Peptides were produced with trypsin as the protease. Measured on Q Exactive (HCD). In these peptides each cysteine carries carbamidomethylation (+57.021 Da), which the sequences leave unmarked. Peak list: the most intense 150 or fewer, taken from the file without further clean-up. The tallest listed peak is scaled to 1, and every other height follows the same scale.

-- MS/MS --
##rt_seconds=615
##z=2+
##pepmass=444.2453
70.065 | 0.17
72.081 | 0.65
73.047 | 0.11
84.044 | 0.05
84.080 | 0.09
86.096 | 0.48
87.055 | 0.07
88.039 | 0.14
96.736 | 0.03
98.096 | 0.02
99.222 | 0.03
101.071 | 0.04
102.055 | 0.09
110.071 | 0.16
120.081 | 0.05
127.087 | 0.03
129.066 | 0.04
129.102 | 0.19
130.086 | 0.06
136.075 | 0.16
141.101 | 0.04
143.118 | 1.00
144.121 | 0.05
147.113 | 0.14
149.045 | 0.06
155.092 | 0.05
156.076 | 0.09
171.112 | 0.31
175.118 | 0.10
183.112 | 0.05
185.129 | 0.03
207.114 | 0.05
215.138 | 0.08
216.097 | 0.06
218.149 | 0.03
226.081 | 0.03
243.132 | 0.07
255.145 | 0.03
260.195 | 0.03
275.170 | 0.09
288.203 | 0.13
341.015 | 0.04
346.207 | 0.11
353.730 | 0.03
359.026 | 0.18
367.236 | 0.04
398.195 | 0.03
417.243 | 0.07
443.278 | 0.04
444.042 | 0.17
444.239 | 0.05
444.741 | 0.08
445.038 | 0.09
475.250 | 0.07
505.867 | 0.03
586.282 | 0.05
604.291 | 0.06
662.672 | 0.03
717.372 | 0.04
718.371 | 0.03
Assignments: 143.12: a2 | 72.08: Imm-V | 86.10: Imm-L/I | 171.11: b2 | 129.10: y1-H2O | 147.11: y1 | 346.21: y4 | 275.17: y3 | 84.08: Imm-K-NH3 | 102.06: Imm-E | 215.14: internal LE-CO | 243.13: internal LE | 475.25: y5 | 604.29: y6 | 130.09: y1-NH3 | 84.04: Imm-E-H2O | 144.12: a2 isotope | 586.28: y6-H2O | 129.07: internal AG | 717.37: y7 | 101.07: internal AG-CO | 718.37: y7 isotope | 218.15: y2
Peptide candidates: {"AVLEEAGAK": 0.99}
Modifications: none
Formula: C38H66N10O14
Calculated monoisotopic mass: 886.4760 Da
Mass error: +0.1 ppm
Matched intensity: 60%
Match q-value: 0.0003
Measured neutral mass: 886.476 Da
Residues whose order the peaks leave open: A1-V2